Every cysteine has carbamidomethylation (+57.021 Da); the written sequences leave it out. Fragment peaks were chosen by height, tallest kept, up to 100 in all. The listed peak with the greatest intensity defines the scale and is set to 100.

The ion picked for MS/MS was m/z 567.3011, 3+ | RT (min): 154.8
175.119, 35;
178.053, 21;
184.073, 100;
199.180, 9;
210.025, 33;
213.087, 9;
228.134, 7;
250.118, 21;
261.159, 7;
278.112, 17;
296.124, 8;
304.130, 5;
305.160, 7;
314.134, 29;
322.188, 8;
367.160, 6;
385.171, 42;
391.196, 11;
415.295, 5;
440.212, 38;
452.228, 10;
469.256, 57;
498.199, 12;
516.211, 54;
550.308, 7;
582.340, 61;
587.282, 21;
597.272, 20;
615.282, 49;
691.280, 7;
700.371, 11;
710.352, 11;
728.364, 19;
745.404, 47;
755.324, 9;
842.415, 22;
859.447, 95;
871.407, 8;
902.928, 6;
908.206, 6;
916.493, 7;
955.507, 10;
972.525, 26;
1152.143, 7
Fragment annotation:
175.119  y1
322.188  y2
469.256  y3
582.340  y4
745.404  y5
859.447  y6
972.525  y7
213.087  b2
314.134  b3
385.171  b4
516.211  b5
615.282  b6
728.364  b7
305.160  y2-NH3
452.228  y3-NH3
842.415  y6-NH3
296.124  b3-H2O
367.160  b4-H2O
498.199  b5-H2O
597.272  b6-H2O
710.352  b7-H2O
587.282  a6
700.371  a7
228.134  internal IN
250.118  internal NY-CO
261.159  internal IF
278.112  internal NY
304.130  internal TAM
391.196  internal INY
Best hit: PDTAMVLINYIFFR (prob. 99%)
PTMs: none
Calculated mass: 1698.8803 Da
Bond coverage: 12 of 13
From protein: Alpha-1-antitrypsin homolog (LOC106608112, A0A1S3SAE4)
Protein positions: 210-223
Organism: Salmo salar
Neutral mass: 1698.881 Da
Cleavage: one end was not made by the enzyme

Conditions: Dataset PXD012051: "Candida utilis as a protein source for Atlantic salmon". organism=Salmo salar. The sample: material: blood plasma. Protease for the digest: trypsin. Measured on Q Exactive.